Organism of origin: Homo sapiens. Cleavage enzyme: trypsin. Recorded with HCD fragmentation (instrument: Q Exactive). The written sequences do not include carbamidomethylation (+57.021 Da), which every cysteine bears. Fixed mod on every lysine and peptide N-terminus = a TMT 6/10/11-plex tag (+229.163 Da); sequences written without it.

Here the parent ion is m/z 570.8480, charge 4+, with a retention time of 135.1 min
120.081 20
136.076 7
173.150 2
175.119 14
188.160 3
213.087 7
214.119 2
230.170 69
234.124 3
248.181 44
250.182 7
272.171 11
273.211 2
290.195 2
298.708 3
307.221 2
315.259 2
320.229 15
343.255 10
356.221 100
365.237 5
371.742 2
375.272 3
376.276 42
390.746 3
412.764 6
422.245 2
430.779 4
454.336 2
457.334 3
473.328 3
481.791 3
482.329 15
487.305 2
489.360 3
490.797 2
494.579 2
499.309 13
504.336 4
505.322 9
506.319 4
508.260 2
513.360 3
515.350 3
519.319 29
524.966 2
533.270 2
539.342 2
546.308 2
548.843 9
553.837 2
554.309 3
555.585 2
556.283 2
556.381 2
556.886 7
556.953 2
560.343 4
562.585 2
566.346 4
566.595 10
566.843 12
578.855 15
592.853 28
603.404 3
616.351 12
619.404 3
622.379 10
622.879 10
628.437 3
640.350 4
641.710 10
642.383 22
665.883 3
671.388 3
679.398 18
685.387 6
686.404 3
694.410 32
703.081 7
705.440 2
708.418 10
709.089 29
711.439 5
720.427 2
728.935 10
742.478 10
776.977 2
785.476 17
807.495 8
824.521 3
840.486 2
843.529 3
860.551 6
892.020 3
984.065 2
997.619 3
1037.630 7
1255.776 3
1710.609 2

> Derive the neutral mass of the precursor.
Taking the proton mass 1.00728 off the m/z and then multiplying by 4 gives 2279.363 Da.

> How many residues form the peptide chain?
Number of residues: 15.

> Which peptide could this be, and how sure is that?
IRPDIVNFVHTNLRK (confidence 99%)

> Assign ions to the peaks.
mz,ion
356.221,b4^2
230.170,intact tag
376.276,y1
694.410,b4-17
519.319,b7^2
592.853,b8^2
642.383,b9^2
120.081,Imm-F
679.398,y9^2
785.476,y11^2
482.329,b2-17
499.309,y6^2
566.843,parent-17^4 13C
622.879,y8^2 13C
343.255,b1
622.379,y8^2
728.935,y10^2
742.478,y4-17
566.595,parent-17^4
548.843,y7^2
807.495,b5-17
250.182,b2^2
213.087,internal PD
1037.630,b7
412.764,b5^2
860.551,y5
711.439,b4
430.779,y5^2
566.346,parent-18^4
515.350,y2-17
843.529,y5-17
628.437,y3-17
997.619,y6
298.708,b3^2
824.521,b5
290.195,b3-17^2
371.742,y4-17^2
214.119,internal VN
490.797,y6-17^2
720.427,y10-17^2
315.259,a1

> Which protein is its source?
Large ribosomal subunit protein uL4 (RPL4, P36578), residues 32 to 46.

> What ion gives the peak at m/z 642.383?
Assignment for m/z 642.383: b9^2, i.e. the first 9 residues (IRPDIVNFV), charge 2+.